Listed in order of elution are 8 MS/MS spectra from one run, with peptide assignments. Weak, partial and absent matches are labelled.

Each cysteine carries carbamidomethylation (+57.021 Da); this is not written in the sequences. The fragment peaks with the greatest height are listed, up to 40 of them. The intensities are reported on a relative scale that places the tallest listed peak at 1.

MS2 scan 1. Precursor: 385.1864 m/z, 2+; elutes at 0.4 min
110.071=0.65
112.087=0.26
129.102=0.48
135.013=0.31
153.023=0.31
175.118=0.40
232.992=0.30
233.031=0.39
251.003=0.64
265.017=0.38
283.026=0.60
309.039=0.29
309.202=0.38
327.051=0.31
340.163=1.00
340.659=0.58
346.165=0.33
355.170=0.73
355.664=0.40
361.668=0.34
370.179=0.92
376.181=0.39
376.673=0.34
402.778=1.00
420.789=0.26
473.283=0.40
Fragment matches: nothing assigned
Top hit: no confident match

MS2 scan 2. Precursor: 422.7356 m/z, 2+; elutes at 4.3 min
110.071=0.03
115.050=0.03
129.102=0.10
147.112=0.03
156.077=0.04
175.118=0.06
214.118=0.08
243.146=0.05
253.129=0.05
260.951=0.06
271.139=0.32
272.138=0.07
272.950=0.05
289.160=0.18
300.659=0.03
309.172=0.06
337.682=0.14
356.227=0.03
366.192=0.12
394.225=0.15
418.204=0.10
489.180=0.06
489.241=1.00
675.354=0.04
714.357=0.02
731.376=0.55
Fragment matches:
| m/z | ion |
|---|---|
| 175.118 | y1 |
| 272.138 | y2-18 |
| 356.227 | b2 |
| 418.204 | y4 |
| 489.241 | y5 |
Top hit: K[GG]IAAGDR [50%]

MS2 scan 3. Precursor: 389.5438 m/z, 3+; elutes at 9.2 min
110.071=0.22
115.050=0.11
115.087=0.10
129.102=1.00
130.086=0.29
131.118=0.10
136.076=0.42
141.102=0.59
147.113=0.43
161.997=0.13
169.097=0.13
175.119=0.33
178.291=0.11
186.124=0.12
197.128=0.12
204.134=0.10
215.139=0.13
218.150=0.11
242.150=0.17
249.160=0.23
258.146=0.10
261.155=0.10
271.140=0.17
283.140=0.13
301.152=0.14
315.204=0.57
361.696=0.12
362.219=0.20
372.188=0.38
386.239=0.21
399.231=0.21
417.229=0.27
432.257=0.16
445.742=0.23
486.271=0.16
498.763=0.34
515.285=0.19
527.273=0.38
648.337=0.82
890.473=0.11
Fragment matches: nothing assigned
Top hit: unassigned

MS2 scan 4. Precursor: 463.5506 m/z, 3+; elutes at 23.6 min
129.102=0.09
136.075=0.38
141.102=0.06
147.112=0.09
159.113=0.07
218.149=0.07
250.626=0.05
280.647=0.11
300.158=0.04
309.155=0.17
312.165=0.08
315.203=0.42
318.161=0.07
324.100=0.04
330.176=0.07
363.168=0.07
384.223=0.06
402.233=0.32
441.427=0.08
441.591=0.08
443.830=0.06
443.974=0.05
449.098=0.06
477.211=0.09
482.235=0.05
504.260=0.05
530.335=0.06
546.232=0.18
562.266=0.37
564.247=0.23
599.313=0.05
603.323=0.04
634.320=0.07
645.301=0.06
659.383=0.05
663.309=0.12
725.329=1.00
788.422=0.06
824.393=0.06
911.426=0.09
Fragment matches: nothing assigned
Top hit: none found

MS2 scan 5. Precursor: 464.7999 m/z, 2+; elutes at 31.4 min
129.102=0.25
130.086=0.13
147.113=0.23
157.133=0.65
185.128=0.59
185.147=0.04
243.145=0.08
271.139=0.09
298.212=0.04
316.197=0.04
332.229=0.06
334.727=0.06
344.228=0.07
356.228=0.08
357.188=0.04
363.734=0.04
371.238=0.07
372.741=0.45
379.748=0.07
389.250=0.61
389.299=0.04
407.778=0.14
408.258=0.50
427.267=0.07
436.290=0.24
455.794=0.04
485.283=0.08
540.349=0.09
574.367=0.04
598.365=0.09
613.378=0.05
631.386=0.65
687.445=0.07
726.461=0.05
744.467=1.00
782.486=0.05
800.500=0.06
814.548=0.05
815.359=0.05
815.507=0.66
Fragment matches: nothing assigned
Top hit: unidentified

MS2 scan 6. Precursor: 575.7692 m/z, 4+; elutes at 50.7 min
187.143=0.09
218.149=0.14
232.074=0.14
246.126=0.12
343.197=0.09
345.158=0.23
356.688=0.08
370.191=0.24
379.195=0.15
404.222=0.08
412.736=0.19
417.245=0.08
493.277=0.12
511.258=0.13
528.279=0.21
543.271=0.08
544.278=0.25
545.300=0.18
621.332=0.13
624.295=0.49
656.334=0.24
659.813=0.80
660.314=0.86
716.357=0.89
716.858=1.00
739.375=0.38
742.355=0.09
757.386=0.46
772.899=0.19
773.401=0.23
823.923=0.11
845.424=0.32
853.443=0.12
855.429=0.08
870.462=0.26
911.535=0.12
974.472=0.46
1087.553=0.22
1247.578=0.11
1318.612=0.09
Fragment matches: nothing assigned
Top hit: no reliable match
Part of the spectrum fits: KVDGQQTIIACIESHQFQAK, charge 4, m/z 576.05; its peaks: y2 218.149, b3 343.197, y4 493.277, b5 528.279, y5 621.332, b6 656.334, b7 757.386, y7 845.424, y8 974.472, y9 1087.553, y10 1247.578

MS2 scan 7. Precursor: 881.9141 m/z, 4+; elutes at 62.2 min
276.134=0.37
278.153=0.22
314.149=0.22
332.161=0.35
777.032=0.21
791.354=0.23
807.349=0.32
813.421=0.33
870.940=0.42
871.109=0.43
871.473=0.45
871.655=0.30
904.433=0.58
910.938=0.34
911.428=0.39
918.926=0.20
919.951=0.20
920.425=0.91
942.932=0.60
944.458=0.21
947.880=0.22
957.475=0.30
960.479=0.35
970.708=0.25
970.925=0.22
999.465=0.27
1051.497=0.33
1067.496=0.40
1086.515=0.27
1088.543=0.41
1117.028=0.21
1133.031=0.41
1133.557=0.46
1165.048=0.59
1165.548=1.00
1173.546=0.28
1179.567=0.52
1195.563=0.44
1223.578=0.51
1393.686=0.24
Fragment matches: nothing assigned
Top hit: no confident match

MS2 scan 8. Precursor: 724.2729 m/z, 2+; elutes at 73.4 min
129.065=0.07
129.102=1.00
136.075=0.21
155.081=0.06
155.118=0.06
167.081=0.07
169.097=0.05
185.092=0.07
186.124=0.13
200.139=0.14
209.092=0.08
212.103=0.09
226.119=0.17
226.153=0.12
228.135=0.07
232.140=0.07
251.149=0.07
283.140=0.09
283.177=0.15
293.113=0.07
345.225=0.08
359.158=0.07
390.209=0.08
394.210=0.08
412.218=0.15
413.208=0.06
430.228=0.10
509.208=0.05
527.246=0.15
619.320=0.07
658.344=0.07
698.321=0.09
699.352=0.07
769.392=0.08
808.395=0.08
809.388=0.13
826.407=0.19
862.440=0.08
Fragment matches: nothing assigned
Top hit: unidentified

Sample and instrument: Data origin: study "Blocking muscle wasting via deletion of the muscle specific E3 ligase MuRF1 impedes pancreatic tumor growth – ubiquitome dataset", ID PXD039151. Sample organism: Mus musculus. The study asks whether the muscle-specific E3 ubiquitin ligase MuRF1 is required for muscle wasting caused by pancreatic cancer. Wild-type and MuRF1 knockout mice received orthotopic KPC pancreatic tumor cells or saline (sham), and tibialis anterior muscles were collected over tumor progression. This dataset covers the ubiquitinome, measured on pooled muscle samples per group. The sample: material: tibialis anterior muscle (pooled); extract: diGly (K-ε-GG) ubiquitin remnant peptide enrichment. Digestion of the proteins employed trypsin. The peptide ions were fragmented by HCD; the mass spectrometer was Orbitrap Fusion Lumos.